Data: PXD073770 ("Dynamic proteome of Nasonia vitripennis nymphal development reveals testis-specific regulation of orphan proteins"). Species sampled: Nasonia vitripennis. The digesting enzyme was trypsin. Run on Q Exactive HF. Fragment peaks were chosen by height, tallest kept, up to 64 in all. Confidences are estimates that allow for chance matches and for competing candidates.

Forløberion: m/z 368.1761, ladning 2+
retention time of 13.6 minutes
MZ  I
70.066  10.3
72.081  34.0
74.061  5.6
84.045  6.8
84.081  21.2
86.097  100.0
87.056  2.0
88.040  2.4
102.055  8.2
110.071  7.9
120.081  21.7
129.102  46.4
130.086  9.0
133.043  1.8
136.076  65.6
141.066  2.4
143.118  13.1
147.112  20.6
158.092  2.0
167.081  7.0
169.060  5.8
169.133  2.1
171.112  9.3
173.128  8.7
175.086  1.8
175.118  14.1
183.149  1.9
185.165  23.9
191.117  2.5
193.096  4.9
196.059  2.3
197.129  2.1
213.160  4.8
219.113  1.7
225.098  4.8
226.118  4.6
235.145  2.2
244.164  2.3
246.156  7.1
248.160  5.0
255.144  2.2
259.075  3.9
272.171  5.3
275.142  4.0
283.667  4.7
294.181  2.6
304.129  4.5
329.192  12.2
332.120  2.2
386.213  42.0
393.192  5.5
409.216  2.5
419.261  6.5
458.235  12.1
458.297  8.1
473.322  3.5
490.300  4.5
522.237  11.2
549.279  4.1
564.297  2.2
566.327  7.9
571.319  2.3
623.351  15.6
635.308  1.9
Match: EGYGGPR - 99%
Modified residues: none
Precursor error: +3.9 ppm
Share of listed intensity explained: 28%
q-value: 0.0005
Species: Nasonia vitripennis
Residues whose order the peaks leave open: E1-G2
Peak annotations:
mz,ion
175.118,y1
272.171,y2
329.192,y3
386.213,y4
549.279,y5
275.142,y5^2
158.092,y1-17
255.144,y2-17
169.060,b2-18
332.120,b3-18
102.055,a1
70.066,immonium P
84.045,immonium E-18
136.076,immonium Y